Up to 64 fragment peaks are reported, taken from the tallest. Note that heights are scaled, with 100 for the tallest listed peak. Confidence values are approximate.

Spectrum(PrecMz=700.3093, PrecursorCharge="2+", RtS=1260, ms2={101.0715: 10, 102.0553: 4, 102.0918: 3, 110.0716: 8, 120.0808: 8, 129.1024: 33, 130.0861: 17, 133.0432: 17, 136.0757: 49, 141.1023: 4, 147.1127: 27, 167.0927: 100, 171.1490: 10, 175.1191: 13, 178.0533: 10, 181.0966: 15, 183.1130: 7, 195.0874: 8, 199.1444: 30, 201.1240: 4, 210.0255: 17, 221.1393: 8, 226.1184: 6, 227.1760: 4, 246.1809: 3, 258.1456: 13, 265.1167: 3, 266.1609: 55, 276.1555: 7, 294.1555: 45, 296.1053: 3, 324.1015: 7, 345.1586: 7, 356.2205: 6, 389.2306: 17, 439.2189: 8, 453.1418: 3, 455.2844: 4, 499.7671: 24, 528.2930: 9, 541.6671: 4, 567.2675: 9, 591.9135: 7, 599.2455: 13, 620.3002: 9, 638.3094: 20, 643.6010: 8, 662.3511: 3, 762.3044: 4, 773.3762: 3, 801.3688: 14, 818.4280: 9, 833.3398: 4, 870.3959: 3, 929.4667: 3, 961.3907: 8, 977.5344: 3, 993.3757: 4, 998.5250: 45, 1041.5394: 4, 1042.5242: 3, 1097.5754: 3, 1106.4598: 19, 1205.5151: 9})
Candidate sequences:
  H[+57.0215]VLC[+57.0215]AYC[+57.0215]YEK	low, 45%
  [+57.0215]-HVLC[+57.0215]AYC[+57.0215]YEK	low, 45%
Same sequence; the site is what is uncertain.
From protein: Large ribosomal subunit protein bL32m (MRPL32, Q9BYC8)
Position in protein: 120-129
Species: Homo sapiens
Measured neutral mass: 1398.604 Da
Fragment annotation, assuming the first:
- 167.0927: a1
- 266.1609: a2
- 136.0757: imm. Y
- 294.1555: b2
- 129.1024: y1-H2O
- 147.1127: y1
- 638.3094: b5
- 1106.4598: y8
- 130.0861: y1-NH3
- 389.2306: b3-H2O
- 133.0432: imm. C(cam)
- 801.3688: b6
- 599.2455: y4
- 258.1456: y2-H2O
- 620.3002: b5-H2O
- 567.2675: b4
- 1205.5151: y9
- 110.0716: imm. H
- 961.3907: b7
- 439.2189: y3
- 324.1015: internal YC[+57.0215]
- 345.1586: internal LC[+57.0215]A
- 276.1555: y2
- 993.3757: y7
- 762.3044: y5
- 102.0553: imm. E
- 833.3398: y6
- 773.3762: a6
- 296.1053: internal YC[+57.0215]-CO
- 453.1418: internal C[+57.0215]YE

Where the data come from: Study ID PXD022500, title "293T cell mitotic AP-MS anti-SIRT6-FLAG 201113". Derived from Homo sapiens. Sample conditions: strain: HEK293T; material: cells; treatment: paclitaxel (mitotic arrest); time: mitosis; medium: DMEM with 10% fetal bovine serum; extract: anti-FLAG immunoprecipitation, in-gel digest. Enzyme used for proteolysis: trypsin. Fragmentation: HCD; instrument: Q Exactive HF.